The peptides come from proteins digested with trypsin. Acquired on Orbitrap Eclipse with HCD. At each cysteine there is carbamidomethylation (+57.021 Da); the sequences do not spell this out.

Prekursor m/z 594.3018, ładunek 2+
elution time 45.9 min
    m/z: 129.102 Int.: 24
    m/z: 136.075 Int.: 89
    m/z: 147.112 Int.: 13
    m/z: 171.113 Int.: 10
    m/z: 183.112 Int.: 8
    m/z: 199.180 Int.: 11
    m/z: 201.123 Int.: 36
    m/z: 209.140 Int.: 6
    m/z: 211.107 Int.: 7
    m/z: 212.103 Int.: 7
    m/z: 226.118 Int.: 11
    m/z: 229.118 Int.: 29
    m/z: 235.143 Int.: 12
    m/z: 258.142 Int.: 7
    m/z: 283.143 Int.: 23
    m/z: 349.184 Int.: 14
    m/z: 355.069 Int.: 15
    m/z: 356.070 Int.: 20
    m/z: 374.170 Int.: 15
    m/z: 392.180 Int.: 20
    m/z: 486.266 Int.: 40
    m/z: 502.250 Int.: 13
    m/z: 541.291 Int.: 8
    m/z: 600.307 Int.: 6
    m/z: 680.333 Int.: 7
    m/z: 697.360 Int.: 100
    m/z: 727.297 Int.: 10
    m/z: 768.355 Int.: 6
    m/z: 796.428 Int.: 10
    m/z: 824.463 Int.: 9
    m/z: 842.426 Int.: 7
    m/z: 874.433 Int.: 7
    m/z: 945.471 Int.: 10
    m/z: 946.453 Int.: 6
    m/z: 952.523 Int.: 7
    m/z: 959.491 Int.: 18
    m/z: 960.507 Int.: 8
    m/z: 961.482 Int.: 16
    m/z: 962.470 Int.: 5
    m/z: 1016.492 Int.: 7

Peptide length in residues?
The peptide is 10 residues long.

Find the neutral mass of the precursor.
Taking the proton mass 1.00728 off the m/z and then multiplying by 2 gives 1186.589 Da.

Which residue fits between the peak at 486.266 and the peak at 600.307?
The observed gap, 114.041, agrees with the residue mass of asparagine (N), 114.043.

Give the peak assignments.
147.11 is y1 +K | 486.27 is y4 +PQN | 600.31 is y5 +N | 697.36 is y6 +P | 349.18 is y6^2 | 796.43 is y7 +V | 959.49 is y8 +Y | 229.12 is b2 +EV | 392.18 is b3 +Y | 129.10 is y1-H2O | 680.33 is y6-NH3 | 211.11 is b2-H2O | 374.17 is b3-H2O | 201.12 is a2 | 212.10 is internal-PN | 226.12 is internal-PQ | 136.08 is imm(Y)

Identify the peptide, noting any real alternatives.
EVYVPNPQNK
Assignment confidence: 0.99

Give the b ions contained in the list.
b2 and b3.

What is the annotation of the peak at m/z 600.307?
Ion: y5. m/z: 600.307. Corresponds to the last 5 residues (NPQNK), charge 1+.

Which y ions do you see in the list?
y1, y4, y5, y6, y7 and y8.

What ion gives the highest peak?
m/z 697.360 is labelled y6, which refers to the last 6 residues (PNPQNK), charge 1+.